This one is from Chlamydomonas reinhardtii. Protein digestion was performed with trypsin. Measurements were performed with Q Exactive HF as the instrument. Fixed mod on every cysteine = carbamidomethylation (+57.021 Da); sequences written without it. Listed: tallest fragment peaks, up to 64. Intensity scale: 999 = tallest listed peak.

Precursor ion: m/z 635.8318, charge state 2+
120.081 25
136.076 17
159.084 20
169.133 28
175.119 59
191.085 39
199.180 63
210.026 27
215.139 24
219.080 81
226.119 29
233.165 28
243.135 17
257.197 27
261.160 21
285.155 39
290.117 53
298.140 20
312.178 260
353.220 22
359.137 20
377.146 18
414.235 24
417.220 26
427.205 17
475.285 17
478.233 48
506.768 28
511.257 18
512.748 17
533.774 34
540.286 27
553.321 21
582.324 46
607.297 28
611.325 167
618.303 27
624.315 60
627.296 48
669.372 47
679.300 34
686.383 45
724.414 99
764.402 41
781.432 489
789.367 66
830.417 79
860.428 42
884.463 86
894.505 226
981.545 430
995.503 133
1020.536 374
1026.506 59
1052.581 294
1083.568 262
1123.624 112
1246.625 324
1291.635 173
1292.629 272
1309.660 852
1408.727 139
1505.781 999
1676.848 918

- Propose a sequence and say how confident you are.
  {"M[+15.9949]AASLGIAIDHR": "99%"}

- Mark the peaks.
  175.119 -> y(1) | 191.085 -> a(2) | 219.080 -> b(2) | 226.119 -> b(3)-CH4SO | 290.117 -> b(3) | 312.178 -> y(2) | 359.137 -> b(4)-H2O | 377.146 -> b(4) | 427.205 -> y(3) | 540.286 -> y(4) | 611.325 -> y(5) | 724.414 -> y(6) | 764.402 -> y(7)-NH3 | 781.432 -> y(7) | 894.505 -> y(8) | 981.545 -> y(9) | 1052.581 -> y(10) | 1123.624 -> y(11)
Likely also present: LLGNPVPEAPVRNEQNR [z=3] - 417.220 -> y(3) | 1083.568 -> y(9) | 1309.660 -> y(11) | 1408.727 -> y(12) | 1505.781 -> y(13) | 1676.848 -> y(15)